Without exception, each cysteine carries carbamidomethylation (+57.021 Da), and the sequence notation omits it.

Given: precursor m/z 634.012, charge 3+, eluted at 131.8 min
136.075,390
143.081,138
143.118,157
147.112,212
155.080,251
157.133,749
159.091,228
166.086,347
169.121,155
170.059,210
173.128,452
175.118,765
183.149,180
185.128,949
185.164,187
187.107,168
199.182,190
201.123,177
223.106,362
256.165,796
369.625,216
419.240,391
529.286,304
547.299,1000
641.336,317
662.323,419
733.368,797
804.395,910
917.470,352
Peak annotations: 547.299 (y4); 185.128 (b2); 804.395 (y7); 733.368 (y6); 256.165 (b3); 175.118 (y1); 157.133 (a2); 173.128 (internal LS-CO); 662.323 (y5); 419.240 (y3); 529.286 (y4-H2O); 201.123 (internal LS); 143.081 (internal AA)
Best candidate: LAAIGEDLLSIAADQPFR
How sure: 99%
Chemical formula: C85H138N22O27 | Monoisotopic mass: 1899.0102 Da | Intensity explained: 67% | Bonds covered: 8 of 17 | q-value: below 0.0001

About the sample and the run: Origin (species): Glycine max. Conditions of this sample: material: leaf; setting: growth chamber, vermiculite; time: 28 days after planting. The proteins had been digested by trypsin. Instrument = Q Exactive HF.